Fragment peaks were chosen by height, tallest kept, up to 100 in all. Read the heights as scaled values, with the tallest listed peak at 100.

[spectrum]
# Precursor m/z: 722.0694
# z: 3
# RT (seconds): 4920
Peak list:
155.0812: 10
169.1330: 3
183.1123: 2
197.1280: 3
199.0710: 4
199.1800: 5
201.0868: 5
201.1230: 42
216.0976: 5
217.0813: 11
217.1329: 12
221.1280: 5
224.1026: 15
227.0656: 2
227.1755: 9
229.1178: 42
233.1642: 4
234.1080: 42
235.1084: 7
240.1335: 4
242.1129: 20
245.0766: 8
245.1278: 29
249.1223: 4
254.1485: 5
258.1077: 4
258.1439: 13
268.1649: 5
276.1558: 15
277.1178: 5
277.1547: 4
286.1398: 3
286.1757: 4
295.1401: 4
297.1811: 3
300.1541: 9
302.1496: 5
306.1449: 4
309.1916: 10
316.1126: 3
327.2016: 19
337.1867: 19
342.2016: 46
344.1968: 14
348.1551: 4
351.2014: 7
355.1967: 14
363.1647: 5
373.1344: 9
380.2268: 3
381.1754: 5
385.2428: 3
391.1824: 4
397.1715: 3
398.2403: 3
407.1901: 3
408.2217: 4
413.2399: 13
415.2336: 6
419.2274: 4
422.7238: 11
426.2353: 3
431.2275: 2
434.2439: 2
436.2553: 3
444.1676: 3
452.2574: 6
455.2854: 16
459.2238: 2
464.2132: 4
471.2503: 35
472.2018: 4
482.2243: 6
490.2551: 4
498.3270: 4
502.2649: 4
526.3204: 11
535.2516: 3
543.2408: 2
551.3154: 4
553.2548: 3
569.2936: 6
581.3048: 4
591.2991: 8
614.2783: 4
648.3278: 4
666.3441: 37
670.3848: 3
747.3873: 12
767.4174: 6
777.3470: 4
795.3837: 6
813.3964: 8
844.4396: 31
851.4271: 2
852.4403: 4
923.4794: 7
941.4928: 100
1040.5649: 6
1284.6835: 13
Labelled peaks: 276.1558 is y2, 391.1824 is y3, 490.2551 is y4, 591.2991 is y5, 747.3873 is y7, 844.4396 is y8, 422.7238 is y8²⁺, 941.4928 is y9, 471.2503 is y9²⁺, 1040.5649 is y10, 1284.6835 is y12, 229.1178 is b2, 342.2016 is b3, 455.2854 is b4, 526.3204 is b5, 258.1439 is y2-H2O, 923.4794 is y9-H2O, 201.1230 is a2, 498.3270 is a5, 155.0812 is int PG, 169.1330 is int VP-CO, 197.1280 is int VP, 199.1800 is int II-CO, 217.0813 is int DE-CO, 217.1329 is int PF-CO, 224.1026 is int PGS-H2O, 227.0656 is int DE-H2O, 227.1755 is int II, 242.1129 is int PGS, 245.0766 is int DE, 245.1278 is int PF, 254.1485 is int PGV, 344.1968 is int PFV, 351.2014 is int VPPG, 355.1967 is int PGSI, 551.3154 is int PPGVTV, 569.2936 is int PGVTVD
Putative peptide: DIILAPGSIPFVPPGVTVDEK
Assignment confidence: 99%
Modified residues: none | Chemical formula: C101H162N22O30 | Calculated mass: 2163.1827 Da | Share of listed intensity explained: 61% | Cleavages seen: 13 of 20 | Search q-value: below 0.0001 | Order not fixed by the main ion series: D1-I2, P6-I9, P10-F11, G15-V16, E20-K21

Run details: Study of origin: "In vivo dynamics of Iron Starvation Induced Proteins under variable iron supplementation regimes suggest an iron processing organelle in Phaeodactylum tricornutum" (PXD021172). Origin (species): Phaeodactylum tricornutum. Conditions of this sample: material: cells. Peptides were generated by digestion with trypsin. Which instrument? Q Exactive Plus.